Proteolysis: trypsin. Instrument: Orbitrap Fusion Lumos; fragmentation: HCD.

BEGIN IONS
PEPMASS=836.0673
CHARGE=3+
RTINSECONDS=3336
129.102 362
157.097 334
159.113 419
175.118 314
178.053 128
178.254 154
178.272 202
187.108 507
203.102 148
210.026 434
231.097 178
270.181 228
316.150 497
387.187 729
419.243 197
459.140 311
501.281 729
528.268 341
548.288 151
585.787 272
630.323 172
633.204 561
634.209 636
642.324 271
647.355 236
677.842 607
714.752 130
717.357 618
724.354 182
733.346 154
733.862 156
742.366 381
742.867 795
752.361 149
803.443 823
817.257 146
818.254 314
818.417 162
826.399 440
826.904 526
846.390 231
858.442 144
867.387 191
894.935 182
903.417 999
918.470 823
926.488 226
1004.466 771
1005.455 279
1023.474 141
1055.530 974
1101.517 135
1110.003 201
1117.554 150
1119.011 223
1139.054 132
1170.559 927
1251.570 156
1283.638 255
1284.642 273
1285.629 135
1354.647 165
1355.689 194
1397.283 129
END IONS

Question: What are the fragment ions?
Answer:
- 175.118: y1
- 501.281: y4
- 630.323: y5
- 717.357: y6
- 846.390: y7
- 903.417: y8
- 1004.466: y9
- 1117.554: y10
- 1119.011: y21 2+
- 157.097: b1
- 270.181: b2
- 1101.517: b10
- 1110.003: y21-H2O 2+
- 742.867: b14-H2O 2+
- 129.102: a1

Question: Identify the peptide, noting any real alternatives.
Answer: [Carbamyl]-IISANGC[Carbamidomethyl]KVDNSSLTGESEPQTR
Assignment confidence: 85%
Close rivals: another sequence or form - 15%

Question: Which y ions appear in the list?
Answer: y1, y4, y5, y6, y7, y8, y9, y10 and y21.